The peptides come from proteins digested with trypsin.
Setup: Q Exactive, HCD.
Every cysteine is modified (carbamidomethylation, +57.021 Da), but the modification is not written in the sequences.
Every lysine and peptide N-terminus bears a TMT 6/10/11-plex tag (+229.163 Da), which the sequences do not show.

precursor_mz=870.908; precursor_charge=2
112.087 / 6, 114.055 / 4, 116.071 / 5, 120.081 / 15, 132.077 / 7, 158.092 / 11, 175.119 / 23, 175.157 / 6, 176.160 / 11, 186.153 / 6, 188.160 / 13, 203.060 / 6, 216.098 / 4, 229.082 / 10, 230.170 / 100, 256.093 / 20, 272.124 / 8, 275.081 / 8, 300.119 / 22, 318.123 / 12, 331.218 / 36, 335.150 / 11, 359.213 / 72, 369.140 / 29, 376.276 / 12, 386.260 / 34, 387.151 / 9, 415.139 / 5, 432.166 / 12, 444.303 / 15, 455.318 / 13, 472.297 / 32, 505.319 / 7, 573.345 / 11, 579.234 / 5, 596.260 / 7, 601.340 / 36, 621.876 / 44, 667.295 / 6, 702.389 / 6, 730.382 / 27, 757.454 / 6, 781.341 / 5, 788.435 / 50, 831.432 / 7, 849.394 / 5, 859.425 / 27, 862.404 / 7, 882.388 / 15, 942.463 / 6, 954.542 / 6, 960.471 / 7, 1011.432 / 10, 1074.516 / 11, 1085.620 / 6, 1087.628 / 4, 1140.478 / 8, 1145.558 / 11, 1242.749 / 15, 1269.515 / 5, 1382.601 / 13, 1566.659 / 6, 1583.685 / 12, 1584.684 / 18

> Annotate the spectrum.
- 175.119: y1 +R
- 335.150: y2 +C
- 596.260: y4 +FN
- 667.295: y5 +A
- 781.341: y6 +N
- 882.388: y7 +T
- 1011.432: y8 +E
- 1140.478: y9 +E
- 1269.515: y10 +E
- 1382.601: y11 +L
- 359.213: b1 +E
- 472.297: b2 +L
- 601.340: b3 +E
- 730.382: b4 +E
- 859.425: b5 +E
- 960.471: b6 +T
- 1074.516: b7 +N
- 1145.558: b8 +A
- 158.092: y1-NH3
- 318.123: y2-NH3
- 432.166: y3-NH3
- 579.234: y4-NH3
- 942.463: b6-H2O
- 331.218: a1
- 444.303: a2
- 573.345: a3
- 702.389: a4
- 831.432: a5
- 216.098: internal TN
- 275.081: internal NC
- 112.087: Imm-R-NH3
- 120.081: Imm-F
- 230.170: cleaved tag

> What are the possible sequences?
ELEEETNAFNCR
Probability: 99%